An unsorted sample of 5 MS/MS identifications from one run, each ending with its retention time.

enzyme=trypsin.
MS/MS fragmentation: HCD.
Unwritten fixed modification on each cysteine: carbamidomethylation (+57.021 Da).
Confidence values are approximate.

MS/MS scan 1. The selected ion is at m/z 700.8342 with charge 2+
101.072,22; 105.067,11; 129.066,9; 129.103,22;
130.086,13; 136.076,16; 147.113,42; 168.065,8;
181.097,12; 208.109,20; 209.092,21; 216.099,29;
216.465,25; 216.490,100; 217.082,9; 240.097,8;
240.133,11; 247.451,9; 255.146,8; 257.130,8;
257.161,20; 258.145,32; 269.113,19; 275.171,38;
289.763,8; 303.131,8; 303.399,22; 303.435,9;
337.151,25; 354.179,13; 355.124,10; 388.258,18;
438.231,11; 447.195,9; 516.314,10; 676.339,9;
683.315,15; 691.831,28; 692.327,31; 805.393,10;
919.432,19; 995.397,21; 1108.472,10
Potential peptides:
* QPQQNECQIQK: confident, 99%
Explained peaks:
m/z 147.113: y(1)
m/z 275.171: y(2)
m/z 258.145: y(2)-NH3
m/z 692.327: p-NH3++
m/z 691.831: p-H2O++
m/z 337.151: b(3)-NH3
m/z 129.103: y(1)-H2O
m/z 101.072: a(1)
m/z 209.092: b(2)-NH3
m/z 995.397: b(8)-H2O
m/z 208.109: b(2)-H2O
m/z 257.161: y(2)-H2O
m/z 919.432: y(7)
m/z 388.258: y(3)
m/z 354.179: b(3)
m/z 130.086: y(1)-NH3
m/z 516.314: y(4)
m/z 805.393: y(6)
m/z 1108.472: b(9)-H2O
m/z 676.339: y(5)
tR = 16.6 min

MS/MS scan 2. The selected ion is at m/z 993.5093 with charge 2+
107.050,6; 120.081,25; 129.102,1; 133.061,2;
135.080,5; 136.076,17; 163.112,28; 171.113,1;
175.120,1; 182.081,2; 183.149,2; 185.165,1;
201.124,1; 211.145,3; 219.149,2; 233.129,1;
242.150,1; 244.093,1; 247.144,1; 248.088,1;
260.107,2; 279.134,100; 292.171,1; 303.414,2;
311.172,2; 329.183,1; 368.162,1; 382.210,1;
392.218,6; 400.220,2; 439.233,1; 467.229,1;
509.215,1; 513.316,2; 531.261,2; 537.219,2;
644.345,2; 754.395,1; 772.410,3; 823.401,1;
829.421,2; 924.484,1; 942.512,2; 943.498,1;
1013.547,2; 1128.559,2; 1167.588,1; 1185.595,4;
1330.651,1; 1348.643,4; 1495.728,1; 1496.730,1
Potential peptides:
* LGASALMQGLADGYFVLPY: confident, 98%
Explained peaks:
m/z 279.134: y(2)
m/z 120.081: F immonium
m/z 136.076: Y immonium
m/z 392.218: y(3)
m/z 1185.595: b(13)
m/z 211.145: internal LP
m/z 772.410: b(8)
m/z 182.081: y(1)
m/z 400.220: b(5)
m/z 942.512: b(10)
m/z 829.421: b(9)
m/z 183.149: internal LP-CO
m/z 219.149: internal FV-CO
m/z 1013.547: b(11)
m/z 644.345: b(7)
m/z 311.172: b(4)-H2O
m/z 260.107: internal MQ
m/z 242.150: b(3)
m/z 754.395: b(8)-H2O
m/z 1167.588: b(13)-H2O
m/z 1496.730: b(15) M+1
m/z 244.093: internal ADG
m/z 171.113: b(2)
m/z 1330.651: b(14)-H2O
m/z 467.229: internal GYFV
m/z 1495.728: b(15)
m/z 247.144: internal FV
m/z 368.162: internal GYF
m/z 329.183: b(4)
m/z 382.210: b(5)-H2O
tR = 106.7 min

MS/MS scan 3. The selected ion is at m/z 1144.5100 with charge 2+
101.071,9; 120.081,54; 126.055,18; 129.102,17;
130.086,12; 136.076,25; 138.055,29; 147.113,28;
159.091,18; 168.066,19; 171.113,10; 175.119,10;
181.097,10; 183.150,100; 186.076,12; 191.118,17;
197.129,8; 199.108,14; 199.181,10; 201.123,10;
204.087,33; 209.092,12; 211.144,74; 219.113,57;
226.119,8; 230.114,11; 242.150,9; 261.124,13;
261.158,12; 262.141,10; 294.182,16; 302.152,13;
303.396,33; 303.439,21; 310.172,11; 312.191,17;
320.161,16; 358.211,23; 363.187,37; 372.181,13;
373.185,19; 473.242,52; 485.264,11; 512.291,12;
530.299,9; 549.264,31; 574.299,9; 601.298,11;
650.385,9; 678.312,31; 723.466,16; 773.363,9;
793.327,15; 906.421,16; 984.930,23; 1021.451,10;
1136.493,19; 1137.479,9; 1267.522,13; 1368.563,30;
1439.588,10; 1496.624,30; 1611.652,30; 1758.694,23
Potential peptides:
* FATPIFDGATMDDLDQ[Deamidated]WTDK: confident, 99%
Explained peaks:
m/z 183.150: internal PI-CO
m/z 211.144: internal PI
m/z 219.113: b(2)
m/z 120.081: F immonium
m/z 473.242: internal PIFD
m/z 363.187: y(3)
m/z 549.264: y(4)
m/z 678.312: y(5)
m/z 1611.652: y(14)
m/z 1496.624: y(13)
m/z 1368.563: y(11)
m/z 147.113: y(1)
m/z 984.930: y(17)++
m/z 358.211: internal PIF
m/z 1758.694: y(15)
m/z 1136.493: y(9)
m/z 159.091: W immonium
m/z 191.118: a(2)
m/z 129.102: y(1)-H2O
m/z 312.191: internal TPI
m/z 294.182: internal TPI-H2O
m/z 906.421: y(7)
m/z 320.161: b(3)
m/z 793.327: y(6)
m/z 199.108: internal TP
m/z 302.152: b(3)-H2O
m/z 1267.522: y(10)
m/z 261.158: internal IF
m/z 130.086: y(1)-NH3
m/z 512.291: b(5)-H2O
m/z 230.114: internal GAT
m/z 601.298: internal PIFDGA
m/z 181.097: internal TP-H2O
m/z 1021.451: y(8)
m/z 171.113: internal TP-CO
m/z 262.141: y(2)
m/z 1439.588: y(12)
m/z 530.299: b(5)
tR = 94.7 min

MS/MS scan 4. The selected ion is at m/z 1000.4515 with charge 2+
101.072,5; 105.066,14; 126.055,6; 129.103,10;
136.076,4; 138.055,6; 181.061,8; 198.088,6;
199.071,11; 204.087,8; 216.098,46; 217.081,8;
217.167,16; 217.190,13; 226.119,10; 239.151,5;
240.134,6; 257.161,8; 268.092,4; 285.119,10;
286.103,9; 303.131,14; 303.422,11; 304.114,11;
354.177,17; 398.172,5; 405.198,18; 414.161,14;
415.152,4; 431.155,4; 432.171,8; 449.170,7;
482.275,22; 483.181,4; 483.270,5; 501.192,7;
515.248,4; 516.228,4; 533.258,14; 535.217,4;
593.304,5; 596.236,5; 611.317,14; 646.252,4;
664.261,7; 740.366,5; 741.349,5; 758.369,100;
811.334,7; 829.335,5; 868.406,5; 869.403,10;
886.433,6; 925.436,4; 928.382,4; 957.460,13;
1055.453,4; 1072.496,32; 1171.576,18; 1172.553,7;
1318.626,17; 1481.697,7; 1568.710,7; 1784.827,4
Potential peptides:
* SQSESYFVDAQPQQKEE: confident, 99%
Explained peaks:
m/z 758.369: y(6)
m/z 216.098: b(2)
m/z 1072.496: y(9)
m/z 482.275: internal PQQK
m/z 405.198: y(3)
m/z 1171.576: y(10)
m/z 354.177: internal QPQ
m/z 1318.626: y(11)
m/z 303.131: b(3)
m/z 533.258: y(4)
m/z 611.317: internal PQQKE
m/z 414.161: b(4)-H2O
m/z 957.460: y(8)
m/z 304.114: internal SES
m/z 199.071: b(2)-NH3
m/z 226.119: internal QP
m/z 285.119: b(3)-H2O
m/z 869.403: y(7)-NH3
m/z 286.103: b(3)-NH3
m/z 217.081: internal SE
m/z 257.161: internal QK
m/z 432.171: b(4)
m/z 501.192: b(5)-H2O
m/z 1568.710: y(13)
m/z 811.334: b(7)-H2O
m/z 1481.697: y(12)
m/z 664.261: b(6)-H2O
m/z 886.433: y(7)
m/z 198.088: b(2)-H2O
m/z 868.406: y(7)-H2O
m/z 101.072: Q immonium
m/z 829.335: b(7)
m/z 398.172: internal SYF
m/z 741.349: y(12)++
m/z 740.366: y(6)-H2O
m/z 1784.827: y(15)
m/z 516.228: y(4)-NH3
m/z 515.248: y(4)-H2O
m/z 415.152: b(4)-NH3
m/z 136.076: Y immonium
m/z 1055.453: y(9)-NH3
tR = 43.5 min

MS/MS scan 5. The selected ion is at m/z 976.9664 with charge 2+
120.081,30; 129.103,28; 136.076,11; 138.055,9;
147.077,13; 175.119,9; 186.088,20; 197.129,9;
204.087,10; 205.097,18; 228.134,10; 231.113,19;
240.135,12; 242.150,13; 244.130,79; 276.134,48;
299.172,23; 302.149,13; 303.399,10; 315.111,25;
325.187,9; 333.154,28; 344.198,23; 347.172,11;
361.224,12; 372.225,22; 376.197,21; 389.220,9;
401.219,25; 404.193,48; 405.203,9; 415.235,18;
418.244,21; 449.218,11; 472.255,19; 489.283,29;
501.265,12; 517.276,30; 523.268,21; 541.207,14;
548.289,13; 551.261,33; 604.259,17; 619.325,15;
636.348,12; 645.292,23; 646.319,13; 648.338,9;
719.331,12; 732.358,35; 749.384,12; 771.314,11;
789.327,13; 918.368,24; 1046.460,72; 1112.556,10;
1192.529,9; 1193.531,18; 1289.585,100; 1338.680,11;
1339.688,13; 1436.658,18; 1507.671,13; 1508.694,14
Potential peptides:
* GAIGFAFPGCPETFEKPQ: confident, 99%
Explained peaks:
m/z 1289.585: y(11)
m/z 244.130: y(2)
m/z 276.134: internal GFA
m/z 732.358: y(6)-NH3
m/z 517.276: b(6)
m/z 120.081: F immonium
m/z 489.283: a(6)
m/z 315.111: internal PGC
m/z 299.172: b(4)
m/z 645.292: y(11)++
m/z 372.225: y(3)
m/z 1436.658: y(12)
m/z 604.259: internal PETFE
m/z 541.207: internal PGCPE
m/z 302.149: internal FPG
m/z 147.077: y(1)
m/z 242.150: b(3)
m/z 749.384: y(6)
m/z 501.265: y(4)
m/z 648.338: y(5)
m/z 389.220: internal AIGF
m/z 1192.529: y(10)
tR = 79.1 min